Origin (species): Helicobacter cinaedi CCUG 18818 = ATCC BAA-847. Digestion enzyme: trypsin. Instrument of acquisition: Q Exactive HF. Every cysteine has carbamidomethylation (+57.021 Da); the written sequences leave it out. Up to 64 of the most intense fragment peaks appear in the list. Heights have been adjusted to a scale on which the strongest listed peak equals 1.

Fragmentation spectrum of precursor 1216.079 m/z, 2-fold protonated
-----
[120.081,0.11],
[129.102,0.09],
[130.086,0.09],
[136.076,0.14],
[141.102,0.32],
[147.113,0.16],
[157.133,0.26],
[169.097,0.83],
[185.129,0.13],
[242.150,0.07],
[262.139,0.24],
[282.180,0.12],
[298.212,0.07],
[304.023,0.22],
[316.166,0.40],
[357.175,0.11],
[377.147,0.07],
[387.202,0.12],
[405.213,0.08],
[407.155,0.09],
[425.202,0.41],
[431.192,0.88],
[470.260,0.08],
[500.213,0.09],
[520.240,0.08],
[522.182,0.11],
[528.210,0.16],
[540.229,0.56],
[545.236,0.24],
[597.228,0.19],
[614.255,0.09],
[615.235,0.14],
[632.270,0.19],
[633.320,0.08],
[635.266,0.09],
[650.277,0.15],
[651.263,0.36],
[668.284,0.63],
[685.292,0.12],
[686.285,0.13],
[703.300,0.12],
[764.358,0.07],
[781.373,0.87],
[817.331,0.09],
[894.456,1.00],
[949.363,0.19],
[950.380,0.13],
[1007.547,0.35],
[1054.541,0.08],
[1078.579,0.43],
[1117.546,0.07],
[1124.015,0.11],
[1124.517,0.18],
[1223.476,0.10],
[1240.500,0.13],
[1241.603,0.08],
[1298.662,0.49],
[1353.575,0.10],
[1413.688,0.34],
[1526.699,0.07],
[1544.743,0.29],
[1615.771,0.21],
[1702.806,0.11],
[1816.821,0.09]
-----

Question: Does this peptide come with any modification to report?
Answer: Nope.

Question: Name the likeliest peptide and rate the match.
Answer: AIPAFDNSAMDGYAILLQDYDK
Estimated confidence: 0.99

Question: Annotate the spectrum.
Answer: {"immonium F": 120.081, "y1-H2O": 129.102, "y1-NH3": 130.086, "immonium Y": 136.076, "PA-CO internal": 141.102, "y1": 147.113, "a2": 157.133, "PA internal": 169.097, "b2": 185.129, "LQ internal": 242.150, "y2": 262.139, "b3": 282.180, "AIL internal": 298.212, "PAF internal": 316.166, "LQD internal": 357.175, "FDN internal": 377.147, "GYAI internal": 405.213, "QDY internal": 407.155, "y3": 425.202, "PAFD internal": 431.192, "LLQD internal": 470.260, "LQDY internal": 520.240, "QDYD internal": 522.182, "y4": 540.229, "PAFDN internal": 545.236, "PAFDNS internal": 632.270, "y5-H2O": 650.277, "y5-NH3": 651.263, "y5": 668.284, "y6": 781.373, "y7": 894.456, "y8": 1007.547, "y9": 1078.579, "y20++": 1124.015, "y20++ iso1": 1124.517, "y11": 1298.662, "b13": 1353.575, "y12": 1413.688, "y13": 1544.743, "y14": 1615.771, "y15": 1702.806}

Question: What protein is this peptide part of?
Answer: Molybdopterin molybdenumtransferase (moeA_2, A0AAI8MNR8), residues 42 to 63.

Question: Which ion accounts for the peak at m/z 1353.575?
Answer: Assignment for m/z 1353.575: b13, i.e. the first 13 residues (AIPAFDNSAMDGY), charge 1+.

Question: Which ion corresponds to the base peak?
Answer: m/z: 894.456 | Ion: y7 | Description: the last 7 residues (LLQDYDK), charge 1+

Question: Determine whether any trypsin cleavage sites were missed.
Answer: No site was missed.